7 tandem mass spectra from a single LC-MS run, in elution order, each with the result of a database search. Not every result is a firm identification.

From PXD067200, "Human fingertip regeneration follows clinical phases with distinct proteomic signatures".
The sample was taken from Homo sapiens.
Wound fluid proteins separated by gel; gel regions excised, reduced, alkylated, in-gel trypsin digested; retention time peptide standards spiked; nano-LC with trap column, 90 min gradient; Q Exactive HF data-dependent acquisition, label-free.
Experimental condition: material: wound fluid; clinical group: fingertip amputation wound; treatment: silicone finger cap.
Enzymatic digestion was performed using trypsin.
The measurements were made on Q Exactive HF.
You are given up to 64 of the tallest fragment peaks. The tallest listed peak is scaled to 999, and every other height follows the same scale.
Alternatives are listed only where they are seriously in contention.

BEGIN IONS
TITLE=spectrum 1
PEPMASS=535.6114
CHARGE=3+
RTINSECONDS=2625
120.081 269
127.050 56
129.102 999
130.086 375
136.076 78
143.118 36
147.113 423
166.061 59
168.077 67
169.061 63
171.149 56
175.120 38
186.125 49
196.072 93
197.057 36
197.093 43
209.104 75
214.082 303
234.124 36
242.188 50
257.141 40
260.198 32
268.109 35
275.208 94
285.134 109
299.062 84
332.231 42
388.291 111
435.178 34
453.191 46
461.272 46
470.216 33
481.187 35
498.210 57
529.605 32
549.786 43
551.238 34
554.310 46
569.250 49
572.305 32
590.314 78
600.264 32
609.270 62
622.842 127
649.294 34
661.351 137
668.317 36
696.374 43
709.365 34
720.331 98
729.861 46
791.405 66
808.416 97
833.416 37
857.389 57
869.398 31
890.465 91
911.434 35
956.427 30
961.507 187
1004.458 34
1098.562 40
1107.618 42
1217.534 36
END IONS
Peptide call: (ac)-GNFHAVYRDDLKK (80%); alternatively anything else (20%)
Assigned peaks: 120.081 (F immonium), 129.102 (y1-H2O), 130.086 (y1-NH3), 136.076 (Y immonium), 147.113 (y1), 196.072 (b2-H2O), 197.057 (b2-NH3), 209.104 (HA internal), 214.082 (b2), 242.188 (LK internal), 257.141 (FH-CO internal), 275.208 (y2), 285.134 (FH internal), 388.291 (y3), 470.216 (a4), 481.187 (b4-NH3), 498.210 (b4), 529.605 (precursor-H2O+++), 551.238 (b5-H2O), 554.310 (y9++), 569.250 (b5), 600.264 (b10-H2O++), 609.270 (b10++), 622.842 (y10++), 668.317 (b6), 696.374 (y11++), 729.861 (b12++), 1107.618 (y9), 1217.534 (b10)

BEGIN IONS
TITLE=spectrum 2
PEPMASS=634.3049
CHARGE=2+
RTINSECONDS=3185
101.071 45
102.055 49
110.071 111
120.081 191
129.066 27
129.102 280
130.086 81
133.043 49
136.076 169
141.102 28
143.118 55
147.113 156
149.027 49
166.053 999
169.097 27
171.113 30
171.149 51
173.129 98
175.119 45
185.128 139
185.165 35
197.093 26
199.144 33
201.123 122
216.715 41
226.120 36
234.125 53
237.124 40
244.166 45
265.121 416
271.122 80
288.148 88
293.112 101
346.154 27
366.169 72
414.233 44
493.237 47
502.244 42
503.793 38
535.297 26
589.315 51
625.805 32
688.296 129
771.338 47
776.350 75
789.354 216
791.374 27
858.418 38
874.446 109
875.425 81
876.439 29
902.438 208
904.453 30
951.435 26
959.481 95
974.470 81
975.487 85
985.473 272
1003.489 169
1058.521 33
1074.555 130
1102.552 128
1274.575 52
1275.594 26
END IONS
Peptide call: MRPSTDTITVM(ox) (99%)
Matched intensity: 52%
Cleavages seen: 5 of 10
Residues the ladder does not order: M1-R2, P3-T7
Assigned peaks: 102.055 (y1-CH4SO), 166.053 (y1), 201.123 (y2-CH4SO), 265.121 (y2), 271.122 (b2-NH3), 288.148 (b2), 366.169 (y3), 493.237 (b9-H2O++), 502.244 (b9++), 771.338 (b7-H2O), 789.354 (b7), 874.446 (a8), 902.438 (b8), 975.487 (a9), 985.473 (b9-H2O), 1003.489 (b9), 1074.555 (a10), 1102.552 (b10)

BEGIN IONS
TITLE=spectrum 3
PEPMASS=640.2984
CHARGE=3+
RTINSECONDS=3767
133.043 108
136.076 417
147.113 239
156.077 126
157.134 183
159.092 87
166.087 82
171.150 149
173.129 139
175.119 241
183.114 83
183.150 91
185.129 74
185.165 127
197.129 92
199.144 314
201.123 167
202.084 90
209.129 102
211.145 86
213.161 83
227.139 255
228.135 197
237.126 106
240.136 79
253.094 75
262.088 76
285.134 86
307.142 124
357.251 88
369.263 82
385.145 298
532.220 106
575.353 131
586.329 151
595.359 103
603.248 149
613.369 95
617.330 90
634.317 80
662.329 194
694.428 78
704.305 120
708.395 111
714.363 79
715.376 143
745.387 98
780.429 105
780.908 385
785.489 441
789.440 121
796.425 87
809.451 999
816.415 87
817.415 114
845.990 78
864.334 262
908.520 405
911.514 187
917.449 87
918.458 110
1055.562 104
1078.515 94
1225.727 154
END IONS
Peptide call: LVRPEVDVM(ox)C(cam)TAFHDN (99%)
Matched intensity: 30%
Cleavages seen: 11 of 15
Residues the ladder does not order: L1-V2, P4-E5, H14-N16
Assigned peaks: 133.043 (C(cam) immonium), 185.165 (a2), 213.161 (b2), 369.263 (b3), 385.145 (y3), 532.220 (y4), 595.359 (b5), 603.248 (y5), 694.428 (b6), 704.305 (y6), 809.451 (b7), 864.334 (y7), 908.520 (b8), 1055.562 (b9)

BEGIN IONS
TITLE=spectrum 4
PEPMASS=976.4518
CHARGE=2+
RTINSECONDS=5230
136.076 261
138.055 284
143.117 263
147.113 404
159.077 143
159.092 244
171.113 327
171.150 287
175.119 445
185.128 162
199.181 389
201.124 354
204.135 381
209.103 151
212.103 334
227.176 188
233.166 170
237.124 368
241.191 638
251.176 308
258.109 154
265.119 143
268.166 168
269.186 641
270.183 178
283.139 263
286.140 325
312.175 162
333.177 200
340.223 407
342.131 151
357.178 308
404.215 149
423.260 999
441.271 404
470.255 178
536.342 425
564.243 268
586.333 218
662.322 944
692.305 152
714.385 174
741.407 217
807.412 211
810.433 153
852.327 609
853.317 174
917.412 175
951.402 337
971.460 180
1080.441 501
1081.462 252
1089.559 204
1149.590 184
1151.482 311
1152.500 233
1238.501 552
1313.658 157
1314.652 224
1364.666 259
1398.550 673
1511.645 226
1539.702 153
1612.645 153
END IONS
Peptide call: (ac)-LLATLC(cam)SAEVC(cam)QC(cam)AEGK (85%); alternatively anything else (15%)
Matched intensity: 48%
Cleavages seen: 15 of 16
Residues the ladder does not order: L1-L2
Assigned peaks: 147.113 (y1), 159.077 (SA internal), 185.128 (LA internal), 204.135 (y2), 241.191 (a2), 251.176 (b2-H2O), 258.109 (AEG internal), 269.186 (b2), 333.177 (y3), 340.223 (b3), 404.215 (y4), 423.260 (b4-H2O), 441.271 (b4), 536.342 (b5-H2O), 564.243 (y5), 692.305 (y6), 714.385 (b6), 852.327 (y7), 951.402 (y8), 1080.441 (y9), 1151.482 (y10), 1238.501 (y11), 1398.550 (y12), 1511.645 (y13)

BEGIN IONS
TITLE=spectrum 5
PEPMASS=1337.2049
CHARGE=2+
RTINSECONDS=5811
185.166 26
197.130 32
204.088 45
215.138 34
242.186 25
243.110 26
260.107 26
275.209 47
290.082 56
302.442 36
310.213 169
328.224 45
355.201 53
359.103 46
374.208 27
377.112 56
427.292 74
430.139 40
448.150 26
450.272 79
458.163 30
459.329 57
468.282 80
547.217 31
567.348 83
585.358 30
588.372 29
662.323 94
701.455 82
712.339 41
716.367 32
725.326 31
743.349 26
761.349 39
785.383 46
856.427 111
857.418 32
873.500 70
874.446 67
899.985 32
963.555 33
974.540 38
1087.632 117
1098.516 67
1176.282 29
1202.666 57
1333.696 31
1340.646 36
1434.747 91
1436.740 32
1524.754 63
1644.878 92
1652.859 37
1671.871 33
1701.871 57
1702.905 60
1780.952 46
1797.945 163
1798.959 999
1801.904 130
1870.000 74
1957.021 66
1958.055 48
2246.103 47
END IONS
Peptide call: LTLVC(cam)ESAPGPITMDLTGDLEALKK at M+1 (99%)
Matched intensity: 63%
Cleavages seen: 17 of 24
Residues the ladder does not order: L1-T2, C5-E6, P9-G10, P11-I12, G18-D19, A22-L23
Assigned peaks: 197.130 (b2-H2O), 215.138 (b2), 242.186 (LK internal), 260.107 (VC(cam) internal), 275.209 (y2), 290.082 (C(cam)E internal), 310.213 (b3-H2O), 328.224 (b3), 359.103 (C(cam)ES-H2O internal), 377.112 (C(cam)ES internal), 427.292 (b4), 448.150 (C(cam)ESA internal), 459.329 (y4), 588.372 (y5), 701.455 (y6), 716.367 (b6), 785.383 (b7-H2O), 856.427 (b8-H2O), 873.500 (y8), 874.446 (b8), 899.985 (y17++), 974.540 (y9), 1087.632 (y10), 1202.666 (y11), 1333.696 (y12), 1434.747 (y13), 1644.878 (y15), 1780.952 (y17-H2O), 1798.959 (y17), 1870.000 (y18), 1957.021 (y19), 2246.103 (y21)

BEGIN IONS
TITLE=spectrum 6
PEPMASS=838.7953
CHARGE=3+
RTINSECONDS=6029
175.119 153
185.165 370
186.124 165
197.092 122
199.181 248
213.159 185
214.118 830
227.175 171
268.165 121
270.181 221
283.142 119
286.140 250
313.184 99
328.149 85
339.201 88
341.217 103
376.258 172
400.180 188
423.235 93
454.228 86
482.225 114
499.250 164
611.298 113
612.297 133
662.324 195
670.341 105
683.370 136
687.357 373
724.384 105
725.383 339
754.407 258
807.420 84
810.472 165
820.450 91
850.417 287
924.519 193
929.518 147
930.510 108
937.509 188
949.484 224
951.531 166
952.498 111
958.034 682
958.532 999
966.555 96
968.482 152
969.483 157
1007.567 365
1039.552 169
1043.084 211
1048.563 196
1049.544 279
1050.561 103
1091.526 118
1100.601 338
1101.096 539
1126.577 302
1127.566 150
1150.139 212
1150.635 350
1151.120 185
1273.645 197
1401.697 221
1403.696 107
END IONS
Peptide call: VNVDAVGGEALGRLLVVYPWTQR at M+2 (99%)
Matched intensity: 52%
Cleavages seen: 11 of 22
Residues the ladder does not order: V1-N2, G8-L15, P19-Q22
Assigned peaks: 175.119 (y1), 186.124 (a2), 197.092 (b2-NH3), 214.118 (b2), 286.140 (VDA internal), 313.184 (b3), 400.180 (NVDA internal), 482.225 (b5-NH3), 499.250 (b5), 670.341 (y5-NH3), 687.357 (y5), 850.417 (y6), 929.518 (y16++), 949.484 (y7), 958.034 (y17++), 958.532 (y17++ M+1), 1007.567 (y18++), 1043.084 (y19++), 1048.563 (y8), 1100.601 (y20++), 1101.096 (y20++ M+1), 1150.139 (y21++), 1150.635 (y21++ M+1)

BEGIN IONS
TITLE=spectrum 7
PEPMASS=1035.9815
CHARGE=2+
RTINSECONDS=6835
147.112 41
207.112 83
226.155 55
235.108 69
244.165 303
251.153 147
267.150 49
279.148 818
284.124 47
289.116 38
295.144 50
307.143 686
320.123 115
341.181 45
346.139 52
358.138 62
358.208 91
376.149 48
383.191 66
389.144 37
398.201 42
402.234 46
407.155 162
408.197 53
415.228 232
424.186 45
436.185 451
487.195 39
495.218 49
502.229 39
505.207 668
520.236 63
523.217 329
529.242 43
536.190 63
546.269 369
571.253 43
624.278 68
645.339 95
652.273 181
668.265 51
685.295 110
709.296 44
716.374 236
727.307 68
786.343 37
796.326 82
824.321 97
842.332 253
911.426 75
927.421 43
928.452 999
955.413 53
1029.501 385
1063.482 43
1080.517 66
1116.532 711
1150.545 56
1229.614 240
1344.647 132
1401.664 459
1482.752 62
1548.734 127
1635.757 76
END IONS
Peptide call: no confident match